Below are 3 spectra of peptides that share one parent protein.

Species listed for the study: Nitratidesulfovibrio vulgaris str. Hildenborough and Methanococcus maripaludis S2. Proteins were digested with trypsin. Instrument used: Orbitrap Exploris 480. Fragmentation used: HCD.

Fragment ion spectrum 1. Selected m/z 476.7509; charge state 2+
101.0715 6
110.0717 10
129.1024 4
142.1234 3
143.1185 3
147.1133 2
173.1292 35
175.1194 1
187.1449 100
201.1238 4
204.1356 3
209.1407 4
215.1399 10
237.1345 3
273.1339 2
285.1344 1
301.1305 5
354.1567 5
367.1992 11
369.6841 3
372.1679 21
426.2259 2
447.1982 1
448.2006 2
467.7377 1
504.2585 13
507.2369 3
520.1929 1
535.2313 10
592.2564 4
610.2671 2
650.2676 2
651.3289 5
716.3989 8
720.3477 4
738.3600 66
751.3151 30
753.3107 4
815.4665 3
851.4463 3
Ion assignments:
Imm-H 110.0717
y1-H2O 129.1024
y1 147.1133
int(IS-CO) 173.1292
a2 187.1449
int(IS) 201.1238
y2 204.1356
b2 215.1399
int(HY-CO) 273.1339
int(FH) 285.1344
int(HY) 301.1305
int(SFH-H2O) 354.1567
y3 367.1992
y6++ 369.6841
int(SFH) 372.1679
y7++ 426.2259
int(FHY) 448.2006
y4 504.2585
int(SFHY) 535.2313
y5 651.3289
y6-H2O 720.3477
y6 738.3600
y7 851.4463
Peptide call: TISFHYGK 99%

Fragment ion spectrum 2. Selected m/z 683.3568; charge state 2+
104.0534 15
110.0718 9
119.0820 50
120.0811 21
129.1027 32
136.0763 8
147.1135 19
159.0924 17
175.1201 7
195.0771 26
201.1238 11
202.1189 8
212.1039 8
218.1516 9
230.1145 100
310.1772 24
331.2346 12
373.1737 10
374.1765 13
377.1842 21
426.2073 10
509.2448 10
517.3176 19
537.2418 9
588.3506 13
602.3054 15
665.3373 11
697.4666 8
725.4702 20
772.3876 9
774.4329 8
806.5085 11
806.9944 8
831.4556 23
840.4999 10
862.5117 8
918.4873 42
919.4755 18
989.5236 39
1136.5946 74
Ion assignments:
Imm-F 120.0811
y1-H2O 129.1027
y1 147.1135
Imm-W 159.0924
y2-NH3 201.1238
a2 202.1189
b2-H2O 212.1039
y2 218.1516
b2 230.1145
y3 331.2346
b3 377.1842
y4 517.3176
y5 588.3506
y6 774.4329
y7 831.4556
y8 918.4873
y9 989.5236
y10 1136.5946
Peptide call: TQFASGWAWLAK 99%

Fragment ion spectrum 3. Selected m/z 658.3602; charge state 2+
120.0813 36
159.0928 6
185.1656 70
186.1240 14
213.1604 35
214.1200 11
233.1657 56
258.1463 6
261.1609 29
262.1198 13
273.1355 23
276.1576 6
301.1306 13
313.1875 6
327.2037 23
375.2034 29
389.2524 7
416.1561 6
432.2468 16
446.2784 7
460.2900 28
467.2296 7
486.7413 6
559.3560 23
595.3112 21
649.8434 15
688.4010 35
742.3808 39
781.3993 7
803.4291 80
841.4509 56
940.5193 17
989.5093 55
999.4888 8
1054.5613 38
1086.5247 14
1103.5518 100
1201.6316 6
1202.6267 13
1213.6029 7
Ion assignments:
Imm-W 159.0928
a2 185.1656
int(VN-CO) 186.1240
b2 213.1604
int(VN) 214.1200
int(NW-CO) 273.1355
int(NW) 301.1306
b3 327.2037
y3 389.2524
int(NWD) 416.1561
y4 460.2900
y8-NH3++ 486.7413
y5 559.3560
precursor-NH3++ 649.8434
y6 688.4010
y7 803.4291
y8 989.5093
y9-NH3 1086.5247
y9 1103.5518
y10 1202.6267
Peptide call: LVNWDEVATRL 99%

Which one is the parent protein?
Superoxide dismutase (sodB, Q729E1, Nitratidesulfovibrio vulgaris).

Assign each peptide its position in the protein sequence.
TISFHYGK (19-26), TQFASGWAWLAK (118-129), LVNWDEVATRL (186-196).

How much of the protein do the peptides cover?
The peptides cover 31 of the 196 residues, i.e. 16%.